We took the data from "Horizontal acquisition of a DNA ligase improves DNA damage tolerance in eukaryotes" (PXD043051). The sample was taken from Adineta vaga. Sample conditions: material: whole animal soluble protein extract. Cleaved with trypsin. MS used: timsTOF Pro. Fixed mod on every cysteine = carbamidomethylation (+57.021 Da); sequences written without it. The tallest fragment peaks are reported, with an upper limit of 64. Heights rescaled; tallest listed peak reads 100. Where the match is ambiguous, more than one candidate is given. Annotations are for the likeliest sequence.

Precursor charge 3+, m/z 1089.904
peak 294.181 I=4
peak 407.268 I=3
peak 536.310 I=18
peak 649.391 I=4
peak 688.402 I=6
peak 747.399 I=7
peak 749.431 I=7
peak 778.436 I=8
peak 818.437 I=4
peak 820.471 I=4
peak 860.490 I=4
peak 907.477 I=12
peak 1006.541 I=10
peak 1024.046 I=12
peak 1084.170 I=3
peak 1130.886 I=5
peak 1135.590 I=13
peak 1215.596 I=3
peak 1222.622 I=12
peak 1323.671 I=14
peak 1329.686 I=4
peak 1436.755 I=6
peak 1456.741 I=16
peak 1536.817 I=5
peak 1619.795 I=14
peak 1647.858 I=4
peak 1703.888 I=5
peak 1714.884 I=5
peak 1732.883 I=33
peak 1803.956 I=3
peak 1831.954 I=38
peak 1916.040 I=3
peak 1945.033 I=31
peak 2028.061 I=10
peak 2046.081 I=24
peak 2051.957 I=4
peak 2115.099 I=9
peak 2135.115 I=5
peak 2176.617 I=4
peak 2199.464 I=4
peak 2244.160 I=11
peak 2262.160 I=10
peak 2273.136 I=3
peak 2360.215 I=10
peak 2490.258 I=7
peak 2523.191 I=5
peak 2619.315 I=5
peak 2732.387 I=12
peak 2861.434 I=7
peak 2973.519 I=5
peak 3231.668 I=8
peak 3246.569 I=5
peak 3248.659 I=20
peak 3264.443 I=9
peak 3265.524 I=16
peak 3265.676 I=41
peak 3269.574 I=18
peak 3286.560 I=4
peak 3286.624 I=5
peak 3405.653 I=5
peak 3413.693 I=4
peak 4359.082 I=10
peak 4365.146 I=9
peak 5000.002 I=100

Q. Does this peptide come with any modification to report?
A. No modifications to list.

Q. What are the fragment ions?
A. 294.181 is y2, 407.268 is y3, 536.310 is y4, 649.391 is y5, 778.436 is y6, 907.477 is y7, 1006.541 is y8, 1135.590 is y9, 1215.596 is b11, 1222.622 is y10, 1323.671 is y11, 1436.755 is y12, 1456.741 is b13, 1619.795 is b14, 1714.884 is b15-18, 1732.883 is b15, 1803.956 is a16, 1831.954 is b16, 1945.033 is b17, 2028.061 is b18-18, 2046.081 is b18, 2115.099 is b19-18, 2244.160 is b20-18, 2262.160 is b20, 2490.258 is b22, 2619.315 is b23, 2732.387 is b24, 2861.434 is b25

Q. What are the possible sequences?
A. TPDLKDTLMEALQYLVLTSEVEEIEIFK (98%)

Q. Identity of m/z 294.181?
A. The ion y2 gives the peak at m/z 294.181; it corresponds to the last 2 residues (FK), charge 1+.

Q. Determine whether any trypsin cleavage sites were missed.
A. 1: after K5.